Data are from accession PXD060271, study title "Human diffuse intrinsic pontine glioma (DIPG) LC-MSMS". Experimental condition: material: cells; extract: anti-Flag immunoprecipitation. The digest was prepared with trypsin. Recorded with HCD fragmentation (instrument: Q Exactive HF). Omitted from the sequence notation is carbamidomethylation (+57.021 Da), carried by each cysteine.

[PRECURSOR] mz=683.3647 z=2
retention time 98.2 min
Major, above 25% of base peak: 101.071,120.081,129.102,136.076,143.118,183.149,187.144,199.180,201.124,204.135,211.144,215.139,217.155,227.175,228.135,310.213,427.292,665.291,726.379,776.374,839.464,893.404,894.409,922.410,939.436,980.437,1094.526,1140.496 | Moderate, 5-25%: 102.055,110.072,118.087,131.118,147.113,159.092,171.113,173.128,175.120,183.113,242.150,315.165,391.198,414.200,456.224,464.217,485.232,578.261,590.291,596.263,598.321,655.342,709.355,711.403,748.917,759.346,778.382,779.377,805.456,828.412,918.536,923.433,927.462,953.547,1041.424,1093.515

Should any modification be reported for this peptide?
No reportable modification.

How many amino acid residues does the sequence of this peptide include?
11 residues.

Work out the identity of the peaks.
| m/z | ion |
|---|---|
| 217.16 | y2 |
| 136.08 | immonium Y |
| 939.44 | b7 |
| 776.37 | b6 |
| 922.41 | b7-17 |
| 228.14 | b2 |
| 310.21 | internal-PIV |
| 427.29 | y4 |
| 101.07 | immonium Q |
| 118.09 | y1 |
| 391.20 | b3 |
| 759.35 | b6-17 |
| 159.09 | immonium W |
| 590.29 | b5 |

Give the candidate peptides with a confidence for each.
LNYAQWYPIVV (99%)

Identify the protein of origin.
Tight junction protein 1 (TJP1, Q07157), residues 716 to 726.